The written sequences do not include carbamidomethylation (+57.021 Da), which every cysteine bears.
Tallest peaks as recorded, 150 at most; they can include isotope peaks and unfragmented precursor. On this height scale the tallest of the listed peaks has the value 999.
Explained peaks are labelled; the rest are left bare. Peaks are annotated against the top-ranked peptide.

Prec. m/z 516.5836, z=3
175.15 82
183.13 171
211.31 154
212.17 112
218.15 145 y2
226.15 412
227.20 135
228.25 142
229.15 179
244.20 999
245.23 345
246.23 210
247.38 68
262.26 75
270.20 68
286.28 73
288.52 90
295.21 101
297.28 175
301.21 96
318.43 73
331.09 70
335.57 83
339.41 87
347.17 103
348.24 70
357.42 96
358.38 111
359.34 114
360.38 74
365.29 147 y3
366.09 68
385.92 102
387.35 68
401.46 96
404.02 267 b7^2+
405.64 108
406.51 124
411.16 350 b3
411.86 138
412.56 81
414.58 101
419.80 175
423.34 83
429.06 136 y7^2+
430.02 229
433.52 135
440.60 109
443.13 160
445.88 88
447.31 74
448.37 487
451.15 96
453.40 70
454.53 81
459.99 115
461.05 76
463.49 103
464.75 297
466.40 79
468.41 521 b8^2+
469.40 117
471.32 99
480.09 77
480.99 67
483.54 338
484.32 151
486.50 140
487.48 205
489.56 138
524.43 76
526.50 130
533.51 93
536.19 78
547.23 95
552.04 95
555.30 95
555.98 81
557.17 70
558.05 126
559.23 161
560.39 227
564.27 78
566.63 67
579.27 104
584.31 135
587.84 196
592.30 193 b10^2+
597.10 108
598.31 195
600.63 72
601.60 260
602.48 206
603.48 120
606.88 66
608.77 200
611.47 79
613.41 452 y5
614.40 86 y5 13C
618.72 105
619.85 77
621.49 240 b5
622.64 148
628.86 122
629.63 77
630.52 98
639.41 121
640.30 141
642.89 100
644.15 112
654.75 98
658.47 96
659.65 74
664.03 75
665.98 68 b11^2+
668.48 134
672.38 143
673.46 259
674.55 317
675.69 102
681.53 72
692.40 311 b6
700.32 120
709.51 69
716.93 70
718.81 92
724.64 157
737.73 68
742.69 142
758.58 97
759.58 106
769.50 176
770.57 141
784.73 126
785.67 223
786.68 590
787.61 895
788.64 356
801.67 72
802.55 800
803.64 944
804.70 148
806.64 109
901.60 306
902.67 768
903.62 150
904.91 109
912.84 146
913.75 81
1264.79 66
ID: CLHPLANETFM(+15.99)AK, 0.85
PTMs: oxidation on M11; Calculated mass: 1546.7272 Da; Error: +1.1 ppm; Bonds covered: 7 of 12; Residues the ladder does not order: C1-H3, P4-L5, T9-F10, A12-K13

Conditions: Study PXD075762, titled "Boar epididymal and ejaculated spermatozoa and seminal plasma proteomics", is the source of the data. Species of origin: Sus scrofa domesticus. Sample details: strain: Pietrain; material: epididymal spermatozoa; health: mature fertile; fraction: gel band 18; extract: SDS extraction, SDS-PAGE in-gel tryptic digest. Digestion protease: trypsin. The peptide ions were fragmented by CID; the mass spectrometer was LTQ Orbitrap Velos. MS2 resolution: low (0.5 m/z tolerance).